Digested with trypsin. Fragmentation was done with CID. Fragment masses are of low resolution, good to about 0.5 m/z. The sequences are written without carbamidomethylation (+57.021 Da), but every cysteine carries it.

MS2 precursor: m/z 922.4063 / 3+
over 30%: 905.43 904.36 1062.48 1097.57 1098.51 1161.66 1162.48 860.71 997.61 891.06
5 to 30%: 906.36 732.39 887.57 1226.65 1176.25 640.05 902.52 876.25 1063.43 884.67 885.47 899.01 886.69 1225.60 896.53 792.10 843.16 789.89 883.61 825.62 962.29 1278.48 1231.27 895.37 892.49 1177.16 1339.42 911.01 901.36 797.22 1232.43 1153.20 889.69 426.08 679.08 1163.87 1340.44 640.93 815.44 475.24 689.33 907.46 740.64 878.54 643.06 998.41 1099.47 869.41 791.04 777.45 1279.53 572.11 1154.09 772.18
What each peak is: 1278.48 y(11) | 789.89 y(14)++ | 825.62 y(15)++ | 876.25 y(16)++ | 962.29 y(18)++ | 997.61 y(19)++ | 1097.57 y(21)++ | 1161.66 y(22)++ | 1225.60 y(24)++ | 860.71 y(25)+++ | 899.01 y(26)+++ | 572.11 b(6) | 772.18 b(8) | 843.16 b(9) | 901.36 b(19)++ | 426.08 b(5)-H2O | 732.39 y(13)++ or y(21)+++ | 1279.53 y(11) M+1
Assignment: ADEGAQAEAATTADGKPSEETQETDSR
Confidence: 0.90
Modified residues: none
Monoisotopic mass: 2764.1907 Da
Matched intensity: 30%
Bond coverage: 12 of 26
Order taken from the database: G4-A5, A7-E8, A10-T11, D14-K16, P17-E19, E20-R27